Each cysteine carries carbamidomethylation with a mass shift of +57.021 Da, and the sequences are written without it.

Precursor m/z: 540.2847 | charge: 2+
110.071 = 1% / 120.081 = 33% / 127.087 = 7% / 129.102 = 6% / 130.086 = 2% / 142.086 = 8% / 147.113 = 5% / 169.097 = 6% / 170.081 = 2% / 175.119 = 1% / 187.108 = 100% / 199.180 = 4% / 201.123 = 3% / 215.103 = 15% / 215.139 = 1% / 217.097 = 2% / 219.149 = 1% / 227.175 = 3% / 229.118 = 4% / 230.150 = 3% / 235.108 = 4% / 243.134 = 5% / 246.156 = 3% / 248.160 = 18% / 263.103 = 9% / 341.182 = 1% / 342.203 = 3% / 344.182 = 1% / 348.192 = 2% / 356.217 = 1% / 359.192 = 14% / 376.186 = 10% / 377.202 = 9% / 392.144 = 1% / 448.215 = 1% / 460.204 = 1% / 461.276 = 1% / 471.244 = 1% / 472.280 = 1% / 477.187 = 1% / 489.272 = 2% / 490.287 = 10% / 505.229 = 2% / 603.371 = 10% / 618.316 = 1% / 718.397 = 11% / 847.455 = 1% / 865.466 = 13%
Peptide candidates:
- DVFDIIETK (0.99)
PTMs: none; Theoretical neutral mass: 1078.5546 Da; Share of listed intensity explained: 87%; Backbone bonds with an ion: 7 of 8; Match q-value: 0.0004; Organism: Spodoptera frugiperda; Stretches of unproven order: D1-V2
Ions assigned: F immonium (120.08), y1-H2O (129.10), y1-NH3 (130.09), y1 (147.11), a2 (187.11), internal II-CO (199.18), internal DI-CO (201.12), b2 (215.10), internal IE-CO (215.14), internal II (227.18), internal DI (229.12), y2-H2O (230.15), internal FD-CO (235.11), internal IE (243.13), y2 (248.16), internal FD (263.10), internal DII (342.20), internal IET (344.18), internal IIE (356.22), y3-H2O (359.19), internal FDI (376.19), y3 (377.20), internal DIIE (471.24), y4-H2O (472.28), internal FDII (489.27), y4 (490.29), y5 (603.37), y6 (718.40), y7-H2O (847.46), y7 (865.47)

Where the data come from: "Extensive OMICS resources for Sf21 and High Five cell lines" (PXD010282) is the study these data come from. Organisms in this study: Spodoptera frugiperda and Trichoplusia ni. Experimental condition: strain: Sf21; material: cells; extract: tryptic peptides, high pH reversed-phase prefractionated; method: MaxQuant Andromeda peak list, HCD FTMS. Proteolysis: trypsin. Processing: isotope clusters collapsed and converted to charge 1; other peaks left as measured.